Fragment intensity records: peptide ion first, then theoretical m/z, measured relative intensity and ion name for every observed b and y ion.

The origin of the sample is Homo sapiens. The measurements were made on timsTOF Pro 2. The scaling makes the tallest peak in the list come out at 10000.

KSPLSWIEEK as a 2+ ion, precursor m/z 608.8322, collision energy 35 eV
1001.530;10000 = y8
791.393;9932 = y6
276.155;9229 = y2
1088.562;4546 = y9
704.361;4197 = y5
941.509;4055 = b8
904.477;3987 = y7
405.198;3428 = y3
518.282;3218 = y4
812.466;2517 = b7
1070.552;1748 = b9

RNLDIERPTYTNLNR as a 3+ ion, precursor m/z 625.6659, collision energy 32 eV
859.945;10000 = y14²⁺
567.804;9863 = y9²⁺
793.918;9658 = b13²⁺
746.381;8628 = y12²⁺
680.354;8560 = b11²⁺
441.227;8149 = y7²⁺
449.249;6577 = b7²⁺
780.400;6509 = y6
741.389;6372 = b6
850.939;6372 = b14²⁺
688.868;6230 = y11²⁺
737.376;6025 = b12²⁺
978.500;6025 = y8
489.754;5752 = y8²⁺
499.262;5615 = b4
881.448;5410 = y7
402.246;5137 = y3
516.289;4795 = y4
802.923;4727 = y13²⁺
617.337;3972 = y5
612.346;3220 = b5
1263.644;2739 = y10

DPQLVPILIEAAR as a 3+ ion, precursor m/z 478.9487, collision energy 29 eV
559.320;10000 = y5
341.146;3208 = b3
317.193;3184 = y3
446.236;2686 = y4
672.404;2637 = y6
454.230;2363 = b4
553.298;2040 = b5
650.351;1666 = b6
763.435;1542 = b7
876.519;1443 = b8
882.541;1045 = y8
785.488;970 = y7
441.774;224 = y8²⁺

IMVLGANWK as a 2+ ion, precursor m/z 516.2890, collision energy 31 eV
575.294;10000 = y5
688.378;5449 = y6
787.446;3826 = y7
518.272;3362 = y4
344.200;3044 = b3
333.192;2957 = y2
447.235;2463 = y3
918.487;2406 = y8
245.132;1333 = b2

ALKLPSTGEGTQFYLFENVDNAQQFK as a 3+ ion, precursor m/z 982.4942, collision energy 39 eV
877.462;10000 = b16²⁺
596.783;9307 = y10²⁺
850.405;8564 = y7
425.706;7920 = y7²⁺
803.927;7725 = b15²⁺
550.298;7275 = y4
528.290;6235 = b11²⁺
592.320;6138 = b12²⁺
1048.539;6040 = b19²⁺
881.925;5889 = y14²⁺
747.385;5298 = b14²⁺
949.474;5146 = y8
726.859;5098 = y12²⁺
941.983;4951 = b17²⁺
996.479;4851 = y16²⁺
1339.628;4851 = y11
610.392;4702 = b6
1262.621;4604 = b23²⁺
665.854;4258 = b13²⁺
999.004;4060 = b18²⁺
735.378;3862 = y6
1198.592;3762 = b22²⁺
670.318;3713 = y11²⁺
621.336;3665 = y5
1055.573;3613 = b11
1063.517;3613 = y9
294.181;3464 = y2
897.504;3464 = b9
1317.130;3367 = y23²⁺
1183.632;3318 = b12
426.307;3218 = b4
945.955;3169 = y15²⁺
1163.073;3169 = b21²⁺
711.440;2822 = b7
808.391;2673 = y13²⁺
1493.763;2625 = b14
1260.588;2524 = y22²⁺
1106.052;2426 = b20²⁺
1452.712;2426 = y12
768.461;2327 = b8
1024.989;2278 = y17²⁺
1326.651;2129 = b24²⁺
1330.700;2030 = b13
954.525;1931 = b10
422.240;1782 = y3
1192.559;1188 = y10

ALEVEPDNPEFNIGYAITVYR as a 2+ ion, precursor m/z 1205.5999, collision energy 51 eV
542.282;10000 = b5
754.362;8501 = b7
722.420;5024 = y6
868.405;4919 = b8
538.298;4438 = y4
413.239;3958 = b4
1169.631;3904 = y10
942.504;3689 = y8
1542.795;3477 = y13
314.171;2888 = b3
1055.588;2888 = y9
885.483;2727 = y7
1241.568;1979 = b11
1094.500;1016 = b10

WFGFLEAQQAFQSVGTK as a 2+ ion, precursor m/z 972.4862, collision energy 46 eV
1107.526;10000 = b9
1178.563;8320 = b10
766.409;7710 = y7
965.505;6489 = y9
404.250;6108 = y4
1293.643;6030 = y12
837.446;5801 = y8
651.329;5269 = b5
391.176;4961 = b3
305.182;4810 = y3
979.467;4734 = b8
1093.564;4734 = y10
619.341;4426 = y6
1164.601;3816 = y11
491.282;3130 = y5
1406.727;2976 = y13
538.245;2900 = b4
1610.817;1755 = y15
780.372;1680 = b6
851.409;687 = b7

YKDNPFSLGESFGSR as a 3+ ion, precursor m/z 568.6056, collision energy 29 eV
739.337;10000 = y7
939.453;4805 = y9
852.389;4607 = b7
426.698;4548 = b7²⁺
553.273;3215 = y5
466.241;3176 = y4
370.172;3098 = y7²⁺
682.315;2764 = y6
319.172;2666 = y3
521.235;2607 = b4
852.421;2529 = y8
576.272;2451 = b10²⁺
309.648;2235 = b5²⁺
426.714;2118 = y8²⁺
649.312;1980 = y12²⁺
618.288;1941 = b5
765.349;1921 = b14²⁺
1022.494;1902 = b9
619.788;1785 = b11²⁺
765.357;1490 = b6
511.751;1471 = b9²⁺
592.291;1471 = y11²⁺
407.193;1353 = b3
965.473;1274 = b8
1183.574;1196 = y11
1151.537;863 = b10
693.322;471 = b12²⁺

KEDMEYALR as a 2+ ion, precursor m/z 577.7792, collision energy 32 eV
1026.456;10000 = y8
651.346;9575 = y5
373.172;9360 = b3
633.255;9150 = b5
782.387;8086 = y6
504.212;7979 = b4
522.303;5532 = y4
897.413;3191 = y7

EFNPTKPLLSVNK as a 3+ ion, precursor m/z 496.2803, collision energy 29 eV
770.477;10000 = y7
261.156;9922 = y2
548.840;9292 = y10²⁺
673.424;8506 = y6
560.340;8188 = y5
360.224;6616 = y3
679.396;6299 = y12²⁺
898.572;5591 = y8
605.861;5435 = y11²⁺
447.256;3857 = y4
1096.672;3308 = y10

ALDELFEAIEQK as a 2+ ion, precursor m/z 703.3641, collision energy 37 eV
864.446;10000 = y7
300.155;9341 = b3
429.198;9170 = b4
977.530;7300 = y8
818.393;6299 = b7
717.378;6123 = y6
1221.600;4360 = y10
889.430;3599 = b8
588.335;3530 = y5
689.350;3357 = b6
275.171;3218 = y2
404.214;2976 = y3
1106.573;2942 = y9
517.298;2388 = y4
1002.514;1730 = b9
1259.615;761 = b11
542.282;346 = b5

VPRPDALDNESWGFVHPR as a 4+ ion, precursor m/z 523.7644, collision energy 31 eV
712.389;10000 = y6
565.309;5928 = b5
328.187;5654 = y5²⁺
375.219;5454 = b7²⁺
283.158;5220 = b5²⁺
636.346;5137 = b6
672.310;4783 = y11²⁺
449.738;4744 = y7²⁺
864.457;4268 = b8
898.468;4189 = y7
655.367;3518 = y5
353.230;3479 = b3
409.231;3479 = y3
508.299;3320 = y4
272.172;2805 = y2
985.500;2727 = y8
1107.543;2213 = b10
749.430;2174 = b7
978.500;790 = b9
1228.586;356 = y10